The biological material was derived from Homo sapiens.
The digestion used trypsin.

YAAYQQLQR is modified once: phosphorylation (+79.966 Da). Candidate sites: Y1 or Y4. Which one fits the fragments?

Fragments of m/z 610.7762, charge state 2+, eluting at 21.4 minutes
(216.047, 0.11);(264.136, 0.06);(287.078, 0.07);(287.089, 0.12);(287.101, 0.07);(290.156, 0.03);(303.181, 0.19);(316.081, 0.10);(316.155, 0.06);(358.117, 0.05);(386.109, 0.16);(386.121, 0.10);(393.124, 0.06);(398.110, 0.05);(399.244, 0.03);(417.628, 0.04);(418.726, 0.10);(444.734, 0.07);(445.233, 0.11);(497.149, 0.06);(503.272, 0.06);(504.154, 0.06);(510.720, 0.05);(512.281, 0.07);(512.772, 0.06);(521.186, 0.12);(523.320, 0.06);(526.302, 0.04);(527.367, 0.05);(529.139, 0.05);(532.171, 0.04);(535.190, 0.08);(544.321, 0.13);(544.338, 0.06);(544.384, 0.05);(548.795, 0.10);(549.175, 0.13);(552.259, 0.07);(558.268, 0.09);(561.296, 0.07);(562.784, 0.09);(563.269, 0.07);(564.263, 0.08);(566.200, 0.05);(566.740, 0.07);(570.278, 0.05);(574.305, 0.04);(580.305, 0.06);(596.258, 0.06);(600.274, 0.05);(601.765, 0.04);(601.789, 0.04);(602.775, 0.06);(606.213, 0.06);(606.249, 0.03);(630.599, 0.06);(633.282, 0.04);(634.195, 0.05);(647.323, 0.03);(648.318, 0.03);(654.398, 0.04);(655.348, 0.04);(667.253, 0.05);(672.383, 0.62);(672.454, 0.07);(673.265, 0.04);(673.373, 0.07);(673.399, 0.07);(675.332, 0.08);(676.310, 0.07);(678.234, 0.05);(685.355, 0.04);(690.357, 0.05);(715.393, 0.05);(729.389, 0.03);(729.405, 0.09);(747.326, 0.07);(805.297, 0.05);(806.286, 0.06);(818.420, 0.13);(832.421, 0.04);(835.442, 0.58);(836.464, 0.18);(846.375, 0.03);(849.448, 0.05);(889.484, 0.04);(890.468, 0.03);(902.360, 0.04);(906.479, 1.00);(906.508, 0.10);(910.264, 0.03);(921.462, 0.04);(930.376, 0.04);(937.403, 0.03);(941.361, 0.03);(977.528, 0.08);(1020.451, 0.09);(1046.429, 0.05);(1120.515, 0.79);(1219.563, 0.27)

A fit to b(3) at 386.109, y(6) at 835.442 and y(7) at 906.479 is obtained with Y1 and not with Y4. It sits on Y1: Y(+79.97)AAYQQLQR.

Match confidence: firm, 99%
Annotation:
a(2): 287.08
y(2): 303.18
a(3): 358.12
b(3): 386.11
y(7)-NH3^2: 445.23
y(4): 544.32
b(4): 549.18
precursor-H2O^2: 601.77
y(5)-NH3: 655.35
y(5): 672.38
b(6): 805.30
y(6)-NH3: 818.42
y(6): 835.44
y(7): 906.48
y(8): 977.53
b(8): 1046.43